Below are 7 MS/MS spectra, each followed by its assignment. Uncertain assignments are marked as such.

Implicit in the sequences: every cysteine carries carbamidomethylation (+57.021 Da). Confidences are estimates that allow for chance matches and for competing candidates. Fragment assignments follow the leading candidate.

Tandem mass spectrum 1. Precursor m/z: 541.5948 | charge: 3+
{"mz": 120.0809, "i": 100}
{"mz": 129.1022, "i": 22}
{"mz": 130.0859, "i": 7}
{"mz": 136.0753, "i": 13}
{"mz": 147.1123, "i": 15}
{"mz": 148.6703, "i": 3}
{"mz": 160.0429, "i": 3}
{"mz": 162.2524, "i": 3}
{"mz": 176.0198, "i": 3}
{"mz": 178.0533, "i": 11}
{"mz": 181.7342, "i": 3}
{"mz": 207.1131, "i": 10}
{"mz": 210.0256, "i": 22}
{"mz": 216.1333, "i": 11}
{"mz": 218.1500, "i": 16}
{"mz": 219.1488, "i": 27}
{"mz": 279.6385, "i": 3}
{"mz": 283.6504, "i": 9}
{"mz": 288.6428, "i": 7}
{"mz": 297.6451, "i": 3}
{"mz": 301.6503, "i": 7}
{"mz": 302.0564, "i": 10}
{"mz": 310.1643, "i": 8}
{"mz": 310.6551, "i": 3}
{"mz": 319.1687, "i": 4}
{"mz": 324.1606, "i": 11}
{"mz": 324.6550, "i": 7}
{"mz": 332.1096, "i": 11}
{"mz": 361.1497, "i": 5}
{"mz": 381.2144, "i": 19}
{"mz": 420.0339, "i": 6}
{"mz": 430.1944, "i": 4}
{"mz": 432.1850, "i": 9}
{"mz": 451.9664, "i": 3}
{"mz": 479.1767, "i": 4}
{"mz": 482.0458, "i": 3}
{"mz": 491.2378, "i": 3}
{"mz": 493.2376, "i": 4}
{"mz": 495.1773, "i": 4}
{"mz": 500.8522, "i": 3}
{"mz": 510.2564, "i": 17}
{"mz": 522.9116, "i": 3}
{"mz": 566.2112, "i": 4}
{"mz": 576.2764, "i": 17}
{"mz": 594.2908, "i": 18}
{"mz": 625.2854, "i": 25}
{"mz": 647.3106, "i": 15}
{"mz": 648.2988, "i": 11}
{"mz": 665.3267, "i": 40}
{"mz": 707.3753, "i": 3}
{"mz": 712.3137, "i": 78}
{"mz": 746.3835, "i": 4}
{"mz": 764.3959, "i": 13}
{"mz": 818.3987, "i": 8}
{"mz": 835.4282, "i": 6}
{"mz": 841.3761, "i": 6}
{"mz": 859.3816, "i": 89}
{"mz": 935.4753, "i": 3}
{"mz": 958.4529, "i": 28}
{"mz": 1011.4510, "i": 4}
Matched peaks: {"immonium F": 120.08, "y1-H2O": 129.10, "y1-NH3": 130.09, "immonium Y": 136.08, "y1": 147.11, "b2": 216.13, "y2": 218.15, "b5-H2O++": 288.64, "b5++": 297.65, "b6-H2O++": 324.16, "b6-NH3++": 324.66, "internal-SDE": 332.11, "y3": 381.21, "y7++": 430.19, "internal-FSDE": 479.18, "b9-NH3++": 491.24, "b4": 493.24, "y4": 510.26, "b5-H2O": 576.28, "b5": 594.29, "y5": 625.29, "b6-H2O": 647.31, "b6-NH3": 648.30, "b6": 665.33, "y6": 712.31, "b7-H2O": 746.38, "b7": 764.40, "y7-H2O": 841.38, "y7": 859.38, "y8": 958.45}
Proposed sequence: SKYNTAVFSDEYAK
Match confidence: 99%
Lower-ranked matches: none
Modifications: none
Calculated mass: 1621.7624 Da
Bonds covered: 11 of 13

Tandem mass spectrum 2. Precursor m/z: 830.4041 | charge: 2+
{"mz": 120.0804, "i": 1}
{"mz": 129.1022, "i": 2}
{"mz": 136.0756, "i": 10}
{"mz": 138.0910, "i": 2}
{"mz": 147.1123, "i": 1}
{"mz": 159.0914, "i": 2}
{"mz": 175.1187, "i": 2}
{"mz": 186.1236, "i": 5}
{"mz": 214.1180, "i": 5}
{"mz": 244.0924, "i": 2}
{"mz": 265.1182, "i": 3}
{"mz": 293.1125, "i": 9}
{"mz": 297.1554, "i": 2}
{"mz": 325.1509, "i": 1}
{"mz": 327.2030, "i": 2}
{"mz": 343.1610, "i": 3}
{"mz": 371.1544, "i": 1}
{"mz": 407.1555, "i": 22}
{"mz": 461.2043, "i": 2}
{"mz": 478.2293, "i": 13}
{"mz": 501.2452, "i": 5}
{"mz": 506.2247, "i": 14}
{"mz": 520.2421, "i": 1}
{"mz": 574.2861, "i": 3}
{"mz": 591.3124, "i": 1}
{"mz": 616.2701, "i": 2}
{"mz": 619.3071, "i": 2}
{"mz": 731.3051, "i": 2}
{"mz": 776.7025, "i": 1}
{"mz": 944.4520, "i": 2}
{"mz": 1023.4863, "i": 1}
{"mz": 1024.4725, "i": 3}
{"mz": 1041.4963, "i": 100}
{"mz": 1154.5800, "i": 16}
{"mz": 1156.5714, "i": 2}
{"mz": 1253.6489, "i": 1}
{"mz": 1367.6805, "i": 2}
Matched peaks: {"immonium Y": 136.08, "y1": 175.12, "internal-NV-CO": 186.12, "internal-NV": 214.12, "internal-EN": 244.09, "a2": 265.12, "b2": 293.11, "internal-ENV-H2O": 325.15, "internal-NVI": 327.20, "internal-ENV": 343.16, "b3": 407.16, "a4": 478.23, "y3": 501.25, "b4": 506.22, "a5": 591.31, "y4": 616.27, "b5": 619.31, "y7": 944.45, "y8-H2O": 1023.49, "y8-NH3": 1024.47, "y8": 1041.50, "y9": 1154.58, "y10": 1253.65, "y11": 1367.68}
Proposed sequence: YENVIPTINDYYR
Match confidence: 99%
Lower-ranked matches: none
Modifications: none
Calculated mass: 1658.7940 Da
Bonds covered: 8 of 12

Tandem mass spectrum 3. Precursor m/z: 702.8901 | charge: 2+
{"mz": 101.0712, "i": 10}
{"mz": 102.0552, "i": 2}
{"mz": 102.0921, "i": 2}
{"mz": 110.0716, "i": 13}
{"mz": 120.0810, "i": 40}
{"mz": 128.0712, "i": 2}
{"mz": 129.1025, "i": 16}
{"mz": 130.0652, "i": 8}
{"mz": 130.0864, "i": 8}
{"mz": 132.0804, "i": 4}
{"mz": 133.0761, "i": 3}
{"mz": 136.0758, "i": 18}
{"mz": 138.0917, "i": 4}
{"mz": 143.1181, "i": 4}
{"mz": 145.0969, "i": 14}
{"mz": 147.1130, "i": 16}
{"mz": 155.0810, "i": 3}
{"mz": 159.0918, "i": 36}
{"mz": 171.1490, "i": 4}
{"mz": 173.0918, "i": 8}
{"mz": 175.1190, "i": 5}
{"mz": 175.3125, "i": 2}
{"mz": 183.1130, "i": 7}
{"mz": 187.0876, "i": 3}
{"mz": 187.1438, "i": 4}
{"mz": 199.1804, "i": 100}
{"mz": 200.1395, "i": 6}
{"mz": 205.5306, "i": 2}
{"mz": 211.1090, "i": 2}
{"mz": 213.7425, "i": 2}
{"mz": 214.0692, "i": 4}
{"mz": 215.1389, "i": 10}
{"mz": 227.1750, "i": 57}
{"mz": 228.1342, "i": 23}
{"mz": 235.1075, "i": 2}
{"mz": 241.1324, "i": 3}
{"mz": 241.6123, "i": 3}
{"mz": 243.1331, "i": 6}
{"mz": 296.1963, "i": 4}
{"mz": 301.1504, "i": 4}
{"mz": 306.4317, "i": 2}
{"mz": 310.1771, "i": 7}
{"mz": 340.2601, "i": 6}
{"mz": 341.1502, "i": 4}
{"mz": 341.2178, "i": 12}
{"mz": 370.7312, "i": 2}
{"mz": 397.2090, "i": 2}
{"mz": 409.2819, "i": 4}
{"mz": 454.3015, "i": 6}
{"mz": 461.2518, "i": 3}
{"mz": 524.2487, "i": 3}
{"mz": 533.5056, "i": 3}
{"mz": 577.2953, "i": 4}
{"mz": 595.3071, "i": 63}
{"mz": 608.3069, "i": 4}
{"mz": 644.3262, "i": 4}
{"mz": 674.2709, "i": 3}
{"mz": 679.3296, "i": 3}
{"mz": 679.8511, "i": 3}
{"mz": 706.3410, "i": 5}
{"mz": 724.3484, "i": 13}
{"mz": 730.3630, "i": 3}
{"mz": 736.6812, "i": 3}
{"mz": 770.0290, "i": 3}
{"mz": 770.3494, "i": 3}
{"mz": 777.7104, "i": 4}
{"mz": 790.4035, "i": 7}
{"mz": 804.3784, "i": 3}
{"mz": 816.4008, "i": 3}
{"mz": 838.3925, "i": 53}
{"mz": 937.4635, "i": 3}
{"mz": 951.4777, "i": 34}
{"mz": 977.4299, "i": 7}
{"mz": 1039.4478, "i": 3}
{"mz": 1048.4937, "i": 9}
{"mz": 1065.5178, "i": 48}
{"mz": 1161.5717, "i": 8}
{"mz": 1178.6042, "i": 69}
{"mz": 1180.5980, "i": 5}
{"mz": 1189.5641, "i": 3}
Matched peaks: {"immonium E": 102.06, "y1-H2O": 129.10, "y1-NH3": 130.09, "immonium Y": 136.08, "y1": 147.11, "a2": 199.18, "internal-LN-CO": 200.14, "b2": 227.18, "internal-LN": 228.13, "y2": 310.18, "b3": 340.26, "internal-ILN": 341.22, "y3": 397.21, "b4": 454.30, "y5-H2O": 577.30, "y5": 595.31, "y6-H2O": 706.34, "y6": 724.35, "y7": 838.39, "y8": 951.48, "y9-NH3": 1048.49, "y9": 1065.52, "y10-NH3": 1161.57, "y10": 1178.60}
Proposed sequence: LILNLNEPTSYK
Match confidence: 99%
Lower-ranked matches: none
Modifications: none
Calculated mass: 1403.7660 Da
Bonds covered: 9 of 11

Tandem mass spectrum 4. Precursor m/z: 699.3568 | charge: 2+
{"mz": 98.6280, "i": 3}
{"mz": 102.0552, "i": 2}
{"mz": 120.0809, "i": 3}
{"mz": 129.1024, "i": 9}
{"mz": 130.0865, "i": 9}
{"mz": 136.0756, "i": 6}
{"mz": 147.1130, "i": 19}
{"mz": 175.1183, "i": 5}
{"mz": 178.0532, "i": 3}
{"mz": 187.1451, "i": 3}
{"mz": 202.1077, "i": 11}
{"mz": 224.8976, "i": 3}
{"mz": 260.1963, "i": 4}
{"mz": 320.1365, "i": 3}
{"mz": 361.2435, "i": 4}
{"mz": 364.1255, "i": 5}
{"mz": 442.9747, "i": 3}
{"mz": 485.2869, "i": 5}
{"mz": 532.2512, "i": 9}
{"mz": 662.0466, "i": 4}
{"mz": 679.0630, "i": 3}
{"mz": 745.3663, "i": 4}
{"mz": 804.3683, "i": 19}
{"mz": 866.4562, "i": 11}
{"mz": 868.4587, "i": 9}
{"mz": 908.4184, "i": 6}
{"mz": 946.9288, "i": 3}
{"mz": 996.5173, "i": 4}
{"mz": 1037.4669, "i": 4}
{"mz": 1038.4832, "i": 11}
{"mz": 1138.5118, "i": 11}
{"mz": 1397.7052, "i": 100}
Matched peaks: {"immonium E": 102.06, "y1-H2O": 129.10, "y1-NH3": 130.09, "immonium Y": 136.08, "y1": 147.11, "y2": 260.20, "y3": 361.24, "b4": 532.25, "b6": 745.37, "y7": 866.46, "b7": 908.42, "b8": 1037.47, "b9": 1138.51, "parent": 1397.71}
Proposed sequence: RYPDVNYETIK
Match confidence: 99%
Lower-ranked matches: none
Modifications: none
Calculated mass: 1396.6987 Da
Bonds covered: 6 of 10

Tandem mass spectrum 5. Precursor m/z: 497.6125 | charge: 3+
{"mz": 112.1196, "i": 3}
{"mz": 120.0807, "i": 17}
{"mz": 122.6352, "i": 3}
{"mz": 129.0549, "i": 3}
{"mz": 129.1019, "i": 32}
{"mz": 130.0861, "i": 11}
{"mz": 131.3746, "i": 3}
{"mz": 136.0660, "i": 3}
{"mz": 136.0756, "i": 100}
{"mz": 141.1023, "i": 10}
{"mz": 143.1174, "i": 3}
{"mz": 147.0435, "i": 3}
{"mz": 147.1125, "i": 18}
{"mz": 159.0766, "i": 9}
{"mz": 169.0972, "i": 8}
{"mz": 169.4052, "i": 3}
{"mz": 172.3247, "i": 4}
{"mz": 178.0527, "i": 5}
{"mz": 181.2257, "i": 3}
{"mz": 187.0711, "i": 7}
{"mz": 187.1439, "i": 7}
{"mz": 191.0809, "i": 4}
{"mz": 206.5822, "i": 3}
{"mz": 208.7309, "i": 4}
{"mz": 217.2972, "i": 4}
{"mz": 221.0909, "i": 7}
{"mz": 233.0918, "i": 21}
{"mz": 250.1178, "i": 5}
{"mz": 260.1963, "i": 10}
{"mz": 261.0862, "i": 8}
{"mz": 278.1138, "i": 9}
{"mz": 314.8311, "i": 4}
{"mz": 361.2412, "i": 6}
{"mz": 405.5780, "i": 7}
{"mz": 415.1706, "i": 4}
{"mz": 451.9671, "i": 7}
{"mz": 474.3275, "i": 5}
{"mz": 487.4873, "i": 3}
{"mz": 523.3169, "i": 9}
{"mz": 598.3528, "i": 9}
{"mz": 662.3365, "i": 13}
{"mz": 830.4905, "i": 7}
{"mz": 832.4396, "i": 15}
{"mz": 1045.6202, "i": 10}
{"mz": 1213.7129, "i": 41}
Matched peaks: {"y1-H2O": 129.10, "y1-NH3": 130.09, "immonium Y": 136.08, "internal-PA-CO": 141.10, "y1": 147.11, "internal-AS": 159.08, "internal-PA": 169.10, "a2": 250.12, "y2": 260.20, "b2-NH3": 261.09, "b2": 278.11, "y3": 361.24, "y4": 474.33, "y9++": 523.32, "y11-H2O++": 598.35, "y7": 830.49, "y9": 1045.62, "y11": 1213.71}
Proposed sequence: YNPASKNEILTLK
Match confidence: 99%
Lower-ranked matches: none
Modifications: none
Calculated mass: 1489.8140 Da
Bonds covered: 7 of 12

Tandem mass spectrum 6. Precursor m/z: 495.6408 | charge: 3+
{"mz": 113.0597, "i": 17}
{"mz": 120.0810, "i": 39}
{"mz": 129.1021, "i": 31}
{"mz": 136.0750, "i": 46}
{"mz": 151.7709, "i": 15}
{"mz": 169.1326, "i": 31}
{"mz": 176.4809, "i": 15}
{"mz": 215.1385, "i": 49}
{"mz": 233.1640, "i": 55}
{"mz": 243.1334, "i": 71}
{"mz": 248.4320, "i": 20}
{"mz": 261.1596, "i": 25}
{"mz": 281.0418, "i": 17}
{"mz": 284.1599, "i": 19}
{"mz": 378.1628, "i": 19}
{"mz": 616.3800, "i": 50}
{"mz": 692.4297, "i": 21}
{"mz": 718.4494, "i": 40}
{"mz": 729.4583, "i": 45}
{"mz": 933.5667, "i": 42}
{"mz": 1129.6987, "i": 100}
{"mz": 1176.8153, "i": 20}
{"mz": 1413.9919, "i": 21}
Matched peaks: {"immonium F": 120.08, "y1-H2O": 129.10, "a2": 215.14, "internal-FI-CO": 233.16, "b2": 243.13, "internal-FI": 261.16, "internal-PVS": 284.16, "y6": 718.45, "y8": 933.57, "y10": 1129.70}
Proposed sequence: LEIPVSKPFITLK
Match confidence: 90%
Lower-ranked matches: none
Modifications: none
Calculated mass: 1483.9014 Da
Bonds covered: 4 of 12

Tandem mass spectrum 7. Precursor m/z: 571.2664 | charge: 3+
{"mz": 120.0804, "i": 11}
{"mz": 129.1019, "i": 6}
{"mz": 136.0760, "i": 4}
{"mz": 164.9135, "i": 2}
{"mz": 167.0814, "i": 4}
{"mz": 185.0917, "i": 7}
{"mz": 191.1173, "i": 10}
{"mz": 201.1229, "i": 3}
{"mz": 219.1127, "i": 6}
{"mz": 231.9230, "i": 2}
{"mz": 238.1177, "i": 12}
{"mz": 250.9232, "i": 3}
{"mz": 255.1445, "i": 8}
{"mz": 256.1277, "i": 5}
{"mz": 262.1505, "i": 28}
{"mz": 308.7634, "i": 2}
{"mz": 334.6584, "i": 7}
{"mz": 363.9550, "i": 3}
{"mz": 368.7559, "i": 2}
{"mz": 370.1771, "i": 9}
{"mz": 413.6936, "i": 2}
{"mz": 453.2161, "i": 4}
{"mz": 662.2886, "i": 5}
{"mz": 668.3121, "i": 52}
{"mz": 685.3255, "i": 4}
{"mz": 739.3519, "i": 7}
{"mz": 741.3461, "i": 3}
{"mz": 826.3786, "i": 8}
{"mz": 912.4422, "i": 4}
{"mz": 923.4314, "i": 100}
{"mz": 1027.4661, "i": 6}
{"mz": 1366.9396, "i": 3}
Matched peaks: {"immonium F": 120.08, "y1-H2O": 129.10, "immonium Y": 136.08, "a3": 370.18, "y7++": 413.69, "y6": 739.35, "y7": 826.38}
Proposed sequence: SFYYIPDSYDNVTK
Match confidence: 60%
Lower-ranked matches: other, 40%

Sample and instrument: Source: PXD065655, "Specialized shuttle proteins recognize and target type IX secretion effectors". The sample was prepared from Flavobacterium johnsoniae. Proteins were cut into peptides with trypsin. Acquired on Q Exactive Plus. Processing: isotope clusters collapsed and converted to charge 1; other peaks left as measured.